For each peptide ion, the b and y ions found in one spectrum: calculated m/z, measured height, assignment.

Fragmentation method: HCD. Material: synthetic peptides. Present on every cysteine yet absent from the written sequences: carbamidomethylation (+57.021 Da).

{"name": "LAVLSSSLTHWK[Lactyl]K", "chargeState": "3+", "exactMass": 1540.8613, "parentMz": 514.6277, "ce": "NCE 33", "mass_to_charge": [147.11, 185.13, 284.20, 335.69, 347.23, 386.21, 442.75, 486.27, 529.79, 533.31, 573.30, 629.84, 670.37, 679.38, 714.90, 771.41, 884.50, 971.53, 1058.56, 1145.59, 1258.68], "intensity": [249, 1000, 213, 27, 291, 32, 50, 161, 261, 362, 830, 534, 350, 132, 74, 375, 168, 243, 356, 747, 122], "ann": ["y1", "b2", "b3", "y4(2+)", "y2", "y5(2+)", "y6(2+)", "y7(2+)", "y8(2+)", "y3", "y9(2+)", "y10(2+)", "y4", "y11(2+)", "y12(2+)", "y5", "y6", "y7", "y8", "y9", "y10"]}

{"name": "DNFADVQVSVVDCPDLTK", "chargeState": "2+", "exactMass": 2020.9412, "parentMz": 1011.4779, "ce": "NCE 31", "mass_to_charge": [147.11, 230.08, 248.16, 361.24, 377.15, 448.18, 563.21, 567.28, 573.32, 616.81, 662.28, 730.38, 733.35, 790.34, 848.38, 889.41, 896.94, 947.45, 1046.52, 1133.55, 1232.62, 1360.68, 1459.75, 1574.77, 1645.81, 1774.80], "intensity": [367, 1000, 127, 158, 578, 305, 485, 10, 606, 23, 233, 4, 743, 58, 492, 171, 45, 438, 207, 879, 340, 229, 231, 209, 33, 30], "ann": ["y1", "b2", "y2", "y3", "b3", "b4", "b5", "y10(2+)", "y5", "y11(2+)", "b6", "y13(2+)", "y6", "b7", "y7", "b8", "y16(2+)", "y8", "y9", "y10", "y11", "y12", "y13", "y14", "y15", "b16"]}

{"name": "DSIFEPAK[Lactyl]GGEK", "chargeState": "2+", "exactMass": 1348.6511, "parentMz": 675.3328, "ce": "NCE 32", "mass_to_charge": [147.11, 203.07, 276.16, 316.15, 331.18, 379.71, 390.20, 463.22, 517.76, 590.31, 592.26, 661.35, 689.31, 758.40, 887.45, 960.47, 1034.52, 1147.60, 1234.63], "intensity": [90, 109, 12, 256, 17, 84, 115, 65, 2, 95, 11, 31, 4, 1000, 189, 1, 348, 10, 1], "ann": ["y1", "b2", "y2", "b3", "y6(2+)", "y7(2+)", "y4", "b4", "y9(2+)", "y5", "b5", "y6", "b6", "y7", "y8", "b8", "y9", "y10", "y11"]}

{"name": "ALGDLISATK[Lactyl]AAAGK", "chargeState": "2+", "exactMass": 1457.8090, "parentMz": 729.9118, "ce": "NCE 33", "mass_to_charge": [147.11, 185.13, 204.13, 242.15, 275.17, 346.21, 357.18, 395.23, 417.25, 470.26, 495.28, 583.34, 617.36, 670.38, 718.41, 789.45, 842.46, 876.48, 989.56, 1102.65, 1217.67, 1255.69, 1274.70], "intensity": [93, 237, 86, 55, 112, 144, 386, 8, 150, 238, 11, 36, 96, 7, 174, 179, 7, 1000, 440, 119, 55, 9, 220], "ann": ["y1", "b2", "y2", "b3", "y3", "y4", "b4", "y8(2+)", "y5", "b5", "y10(2+)", "b6", "y6", "b7", "y7", "y8", "b9", "y9", "y10", "y11", "y12", "b13", "y13"]}

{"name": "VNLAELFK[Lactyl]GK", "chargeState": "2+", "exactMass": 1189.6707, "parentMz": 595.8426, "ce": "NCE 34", "mass_to_charge": [147.11, 204.13, 214.12, 327.20, 398.24, 404.25, 494.28, 527.28, 551.32, 640.37, 664.40, 793.45, 864.48, 977.57, 987.55, 1091.61], "intensity": [35, 135, 1000, 227, 22, 453, 11, 11, 381, 7, 314, 488, 715, 356, 29, 109], "ann": ["y1", "y2", "b2", "b3", "b4", "y3", "b8(2+)", "b5", "y4", "b6", "y5", "y6", "y7", "y8", "b8", "y9"]}

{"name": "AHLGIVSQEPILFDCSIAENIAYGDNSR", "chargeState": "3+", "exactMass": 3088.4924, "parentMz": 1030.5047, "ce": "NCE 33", "mass_to_charge": [175.12, 376.19, 492.29, 548.24, 591.36, 703.40, 711.31, 782.34, 806.45, 895.43, 935.49, 1009.47, 1138.51, 1145.63, 1209.55, 1258.72], "intensity": [633, 322, 183, 611, 305, 91, 473, 1000, 111, 236, 575, 416, 417, 469, 716, 250], "ann": ["y1", "y3", "b5", "y5", "b6", "b13(2+)", "y6", "y7", "b8", "y8", "b9", "y9", "y10", "b11", "y11", "b12"]}

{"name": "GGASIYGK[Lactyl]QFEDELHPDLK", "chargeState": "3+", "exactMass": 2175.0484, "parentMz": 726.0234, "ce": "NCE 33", "mass_to_charge": [115.05, 147.11, 186.09, 260.20, 273.12, 375.22, 386.20, 472.28, 483.75, 549.27, 609.34, 621.80, 685.83, 722.42, 785.89, 806.40, 814.40, 851.46, 895.93, 952.48, 966.49, 1081.53, 1095.53, 1210.57, 1242.60, 1370.66, 1627.80], "intensity": [61, 161, 197, 534, 271, 78, 201, 1000, 11, 110, 215, 32, 25, 97, 53, 36, 130, 112, 236, 25, 208, 18, 230, 34, 438, 153, 42], "ann": ["b2", "y1", "b3", "y2", "b4", "y3", "b5", "y4", "y8(2+)", "b6", "y5", "y10(2+)", "y11(2+)", "y6", "y12(2+)", "b8", "y13(2+)", "y7", "y14(2+)", "y15(2+)", "y8", "b10", "y9", "b11", "y10", "y11", "y13"]}

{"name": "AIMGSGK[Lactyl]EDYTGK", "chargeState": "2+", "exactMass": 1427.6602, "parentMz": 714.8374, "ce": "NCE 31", "mass_to_charge": [147.11, 185.13, 204.13, 305.18, 359.18, 373.19, 456.72, 460.22, 468.25, 485.23, 517.24, 528.75, 557.26, 583.27, 622.78, 679.32, 712.31, 846.40, 912.43, 961.43, 969.45, 1056.48, 1113.51, 1124.49, 1225.54, 1244.55], "intensity": [331, 1000, 338, 165, 3, 70, 97, 26, 178, 61, 8, 128, 41, 243, 200, 25, 389, 11, 85, 19, 280, 328, 785, 7, 10, 725], "ann": ["y1", "b2", "y2", "y3", "b7(2+)", "b4", "y7(2+)", "b5", "y4", "y8(2+)", "b6", "y9(2+)", "y10(2+)", "y5", "y11(2+)", "y12(2+)", "y6", "b8", "y7", "b9", "y8", "y9", "y10", "b10", "b11", "y11"]}

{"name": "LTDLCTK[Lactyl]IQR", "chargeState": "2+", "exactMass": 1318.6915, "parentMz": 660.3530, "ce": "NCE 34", "mass_to_charge": [175.12, 215.14, 303.18, 330.17, 416.26, 443.25, 616.38, 704.33, 717.43, 990.54], "intensity": [1000, 219, 154, 236, 138, 94, 193, 87, 281, 89], "ann": ["y1", "b2", "y2", "b3", "y3", "b4", "y4", "b6", "y5", "y7"]}